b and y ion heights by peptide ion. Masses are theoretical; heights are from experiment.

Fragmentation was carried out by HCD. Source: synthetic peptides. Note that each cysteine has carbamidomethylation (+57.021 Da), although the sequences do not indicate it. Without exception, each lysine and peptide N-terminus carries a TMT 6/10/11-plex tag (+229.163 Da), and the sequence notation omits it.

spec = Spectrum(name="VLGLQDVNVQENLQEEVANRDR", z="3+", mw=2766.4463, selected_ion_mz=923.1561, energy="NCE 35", mzs=np.array([175.119, 290.146, 329.239, 365.701, 430.223, 442.323, 499.344, 612.428, 615.315, 672.337, 730.395, 736.858, 740.487, 850.422, 855.514, 907.443, 954.582, 956.977, 1014.491, 1068.625, 1078.520, 1135.062, 1163.573, 1167.693, 1220.115, 1295.752, 1297.175, 1424.795]), intensities=np.array([0.579, 0.053, 0.579, 0.158, 0.158, 0.263, 0.316, 0.368, 0.053, 0.316, 0.053, 0.053, 0.211, 0.105, 1.000, 0.105, 0.263, 0.947, 0.158, 0.421, 0.105, 0.105, 0.368, 0.211, 0.526, 0.053, 0.316, 0.053]), label=["y1", "y2", "b1", "y6^2", "y7^2", "b2", "b3", "b4", "y10^2", "y11^2", "y6", "y12^2", "b5", "y14^2", "b6", "y15^2", "b7", "y16^2", "y17^2", "b8", "y18^2", "y19^2", "y20^2", "b9", "y21^2", "b10", "b21^2", "b11"])

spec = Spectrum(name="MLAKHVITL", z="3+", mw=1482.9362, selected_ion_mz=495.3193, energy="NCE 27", mzs=np.array([132.102, 233.150, 346.234, 451.799, 520.328, 569.862, 626.404, 676.928]), intensities=np.array([0.025, 0.296, 0.062, 0.234, 1.000, 0.790, 0.506, 0.037]), label=["y1", "y2", "y3", "b4^2", "b5^2", "b6^2", "b7^2", "b8^2"])

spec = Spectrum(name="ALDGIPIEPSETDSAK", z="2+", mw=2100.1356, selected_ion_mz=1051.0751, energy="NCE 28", mzs=np.array([301.207, 376.276, 414.291, 529.318, 534.345, 586.340, 699.424, 909.561, 1038.603, 1063.547, 1192.589, 1402.726, 1572.832]), intensities=np.array([0.053, 0.053, 0.053, 0.474, 0.263, 0.158, 1.000, 0.053, 0.211, 0.316, 0.053, 0.579, 0.105]), label=["b1", "y1", "b2", "b3", "y3", "b4", "b5", "b7", "b8", "y8", "y9", "y11", "y13"])

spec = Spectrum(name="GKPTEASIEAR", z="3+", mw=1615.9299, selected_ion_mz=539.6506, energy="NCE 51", mzs=np.array([175.119, 246.156, 287.192, 322.728, 375.199, 421.779, 486.300, 521.818, 565.335, 575.315, 644.450, 646.352, 775.394, 876.442, 973.495]), intensities=np.array([1.000, 0.990, 0.220, 0.120, 0.070, 0.120, 0.630, 0.270, 0.130, 0.080, 0.070, 0.200, 0.060, 0.040, 0.160]), label=["y1", "y2", "b1", "b2^2", "y3", "b4^2", "b5^2", "b6^2", "b7^2", "y5", "b2", "y6", "y7", "y8", "y9"])

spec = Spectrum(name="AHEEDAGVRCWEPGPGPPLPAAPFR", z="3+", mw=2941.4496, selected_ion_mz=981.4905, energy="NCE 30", mzs=np.array([175.119, 301.207, 419.240, 438.266, 560.319, 567.309, 597.807, 637.356, 658.367, 811.378, 835.383, 868.504, 912.420, 952.983, 965.557, 989.457, 1038.505, 1066.547, 1119.631, 1124.060, 1143.052, 1188.581, 1227.097, 1253.103, 1262.616, 1273.705, 1321.632, 1384.676]), intensities=np.array([0.150, 0.180, 0.060, 0.090, 0.050, 0.100, 0.070, 0.160, 0.100, 0.560, 0.630, 0.050, 0.140, 0.120, 0.170, 0.180, 0.080, 1.000, 0.090, 0.090, 0.160, 0.110, 0.090, 0.150, 0.190, 0.470, 0.130, 0.130]), label=["y1", "b1", "y3", "b2", "y11^2", "b3", "b9^2", "y13^2", "y6", "b5", "b12^2", "y8", "b14^2", "y17^2", "y9", "b16^2", "b8", "y20^2", "y11", "y21^2", "b19^2", "y22^2", "b21^2", "y23^2", "b22^2", "y13", "y24^2", "b24^2"])

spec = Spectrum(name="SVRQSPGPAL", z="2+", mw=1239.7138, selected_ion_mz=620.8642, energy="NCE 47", mzs=np.array([132.102, 203.139, 300.192, 317.202, 357.213, 394.235, 416.271, 442.761, 454.266, 471.272, 519.798, 541.298, 572.372, 700.430, 787.462, 825.458, 884.515, 924.526, 941.537]), intensities=np.array([0.117, 0.247, 1.000, 0.844, 0.377, 0.286, 0.831, 0.130, 0.831, 0.455, 0.208, 0.351, 0.480, 0.091, 0.130, 0.065, 0.078, 0.701, 0.299]), label=["y1", "y2", "y3", "b1", "y4", "b5^2", "b2", "b6^2", "y5", "b7^2", "b8^2", "y6", "b3", "b4", "b5", "y8", "b6", "y9", "b7"])

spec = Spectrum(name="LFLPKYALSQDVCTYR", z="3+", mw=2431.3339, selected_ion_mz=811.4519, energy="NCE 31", mzs=np.array([175.119, 338.182, 343.254, 439.230, 490.323, 529.362, 599.261, 603.407, 610.894, 646.413, 698.329, 702.955, 746.471, 810.500, 813.356, 866.948, 868.013, 915.474, 917.548, 941.415, 972.017, 997.563, 1028.447, 1045.551, 1048.087, 1129.618, 1141.531, 1212.568, 1375.631]), intensities=np.array([0.300, 0.040, 0.430, 0.050, 0.380, 0.180, 0.080, 0.480, 0.230, 0.480, 0.760, 0.370, 0.200, 0.080, 0.080, 0.040, 1.000, 0.730, 0.230, 0.080, 0.130, 0.130, 0.290, 0.420, 0.080, 0.120, 0.180, 0.170, 0.120]), label=["y1", "y2", "b1", "y3", "b2", "b5^2", "y4", "b3", "b6^2", "b7^2", "y5", "b8^2", "b9^2", "b10^2", "y6", "y12^2", "b11^2", "y13^2", "b12^2", "y7", "y14^2", "b13^2", "y8", "y15^2", "b14^2", "b15^2", "y9", "y10", "y11"])

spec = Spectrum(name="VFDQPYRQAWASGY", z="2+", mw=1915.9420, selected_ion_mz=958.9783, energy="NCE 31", mzs=np.array([182.081, 239.103, 326.135, 329.239, 397.172, 476.307, 568.309, 591.334, 632.338, 667.856, 719.393, 760.896, 796.415, 839.931, 868.441, 938.448, 979.509, 1135.610, 1198.564, 1326.623, 1334.705, 1441.650, 1520.785, 1588.718]), intensities=np.array([0.080, 0.060, 0.060, 0.390, 0.020, 0.100, 0.080, 1.000, 0.060, 0.140, 0.270, 0.250, 0.260, 0.170, 0.240, 0.050, 0.060, 0.030, 0.120, 0.250, 0.020, 0.040, 0.020, 0.060]), label=["y1", "y2", "y3", "b1", "y4", "b2", "b7^2", "b3", "b8^2", "b9^2", "b4", "b10^2", "b11^2", "b12^2", "b13^2", "y8", "b6", "b7", "y10", "y11", "b9", "y12", "b10", "y13"])

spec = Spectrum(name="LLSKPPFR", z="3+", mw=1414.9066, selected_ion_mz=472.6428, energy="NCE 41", mzs=np.array([175.119, 258.650, 343.254, 419.240, 450.818, 456.338, 480.795, 499.344, 516.293, 537.337, 543.370, 621.405, 873.551, 960.583, 1073.667]), intensities=np.array([0.680, 0.020, 0.370, 0.070, 1.000, 0.170, 0.090, 0.040, 0.380, 0.140, 0.130, 0.080, 0.020, 0.080, 0.070]), label=["y1", "y4^2", "b1", "y3", "b4^2", "b2", "y6^2", "b5^2", "y4", "y7^2", "b3", "b7^2", "y5", "y6", "y7"])